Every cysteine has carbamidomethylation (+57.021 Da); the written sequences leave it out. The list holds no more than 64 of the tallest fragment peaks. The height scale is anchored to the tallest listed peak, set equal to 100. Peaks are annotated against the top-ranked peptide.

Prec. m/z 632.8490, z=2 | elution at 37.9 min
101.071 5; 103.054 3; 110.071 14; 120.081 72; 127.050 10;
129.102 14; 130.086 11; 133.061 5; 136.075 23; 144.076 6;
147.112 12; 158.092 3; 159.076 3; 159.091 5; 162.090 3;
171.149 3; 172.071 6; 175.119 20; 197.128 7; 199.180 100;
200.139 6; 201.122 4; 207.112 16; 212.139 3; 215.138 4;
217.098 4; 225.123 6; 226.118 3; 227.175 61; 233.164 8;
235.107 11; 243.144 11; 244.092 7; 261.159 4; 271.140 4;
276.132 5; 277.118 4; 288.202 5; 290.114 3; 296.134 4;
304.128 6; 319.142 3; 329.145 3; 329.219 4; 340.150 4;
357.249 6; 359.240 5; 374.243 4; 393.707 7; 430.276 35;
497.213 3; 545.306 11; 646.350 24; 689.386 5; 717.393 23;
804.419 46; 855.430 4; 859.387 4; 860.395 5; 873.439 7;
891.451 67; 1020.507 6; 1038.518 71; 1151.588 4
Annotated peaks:
120.081 immonium F
158.092 y1-NH3
159.076 int(SA)
175.119 y1
199.180 a2
207.112 int(FS-CO)
217.098 int(FS-H2O)
227.175 b2
233.164 int(LF-CO)
235.107 int(FS)
261.159 int(LF)
288.202 y2
359.240 y3
374.243 b3
393.707 y8-H2O++
430.276 y4
545.306 y5
646.350 y6
717.393 y7
804.419 y8
873.439 y9-H2O
891.451 y9
1020.507 y10-H2O
1038.518 y10
Best match: LLFSSATDAAIR (prob. 99%)
Molecular formula: C56H93N15O18
Calculated mass: 1263.6823 Da
Precursor error: +0.9 ppm
Backbone bonds with an ion: 10 of 11
Protein: Transducin beta-like protein 3 (TBL3, Q12788)
Residues: 167-178
Organism: Homo sapiens

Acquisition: Sample: Homo sapiens. The sample: run type: fraction series; strain: MHCC97H; material: cells; health: hepatocellular carcinoma; method: Q Exactive, data-dependent LC-MS/MS. Fragmentation technique: HCD.